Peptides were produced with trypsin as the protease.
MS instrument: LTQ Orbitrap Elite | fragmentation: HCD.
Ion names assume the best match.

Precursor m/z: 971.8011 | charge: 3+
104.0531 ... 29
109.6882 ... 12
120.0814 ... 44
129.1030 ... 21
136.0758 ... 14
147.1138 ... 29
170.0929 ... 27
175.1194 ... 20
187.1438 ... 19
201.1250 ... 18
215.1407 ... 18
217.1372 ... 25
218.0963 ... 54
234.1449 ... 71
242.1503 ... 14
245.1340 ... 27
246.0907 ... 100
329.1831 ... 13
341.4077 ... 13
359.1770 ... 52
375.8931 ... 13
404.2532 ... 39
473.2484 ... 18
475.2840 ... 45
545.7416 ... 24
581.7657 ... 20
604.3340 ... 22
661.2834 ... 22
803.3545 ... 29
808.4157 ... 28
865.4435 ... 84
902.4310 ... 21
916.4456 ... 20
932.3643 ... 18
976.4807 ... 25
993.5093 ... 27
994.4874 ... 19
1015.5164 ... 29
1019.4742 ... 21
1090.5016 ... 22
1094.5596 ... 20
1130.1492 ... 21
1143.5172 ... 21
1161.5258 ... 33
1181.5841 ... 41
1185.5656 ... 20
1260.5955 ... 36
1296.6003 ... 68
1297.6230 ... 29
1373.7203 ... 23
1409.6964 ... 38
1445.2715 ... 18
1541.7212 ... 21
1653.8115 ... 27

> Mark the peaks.
| m/z | ion |
|---|---|
| 147.1138 | y1 +K |
| 234.1449 | y2 +S |
| 404.2532 | y4 +GI |
| 475.2840 | y5 +A |
| 604.3340 | y6 +E |
| 808.4157 | y8 +GF |
| 865.4435 | y9 +G |
| 993.5093 | y10 +Q |
| 1094.5596 | y11 +T |
| 1181.5841 | y12 +S |
| 1296.6003 | y13 +D |
| 1409.6964 | y14 +I |
| 1653.8115 | y16 +LM |
| 246.0907 | b2 +NM |
| 359.1770 | b3 +I |
| 1090.5016 | b11 |
| 1161.5258 | b12 +A |
| 1260.5955 | b13 +V |
| 129.1030 | y1-H2O |
| 976.4807 | y10-NH3 |
| 1143.5172 | b12-H2O |
| 218.0963 | a2 |
| 187.1438 | int IT-CO |
| 201.1250 | int IS |
| 215.1407 | int IT |
| 217.1372 | int MI-CO |
| 242.1503 | int AAV |
| 245.1340 | int MI |
| 329.1831 | int AGIS |
| 473.2484 | int LMID |
| 104.0531 | immonium M |
| 120.0814 | immonium F |

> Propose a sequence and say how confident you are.
1) NMITGTSQADAAVLMIDSTQGGFEAGISK: almost certain

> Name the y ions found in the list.
y1, y2, y4, y5, y6, y8, y9, y10, y11, y12, y13, y14 and y16.

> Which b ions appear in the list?
b2, b3, b11, b12 and b13.

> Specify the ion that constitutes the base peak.
m/z 246.0907 corresponds to b2, i.e. the first 2 residues (NM), charge 1+.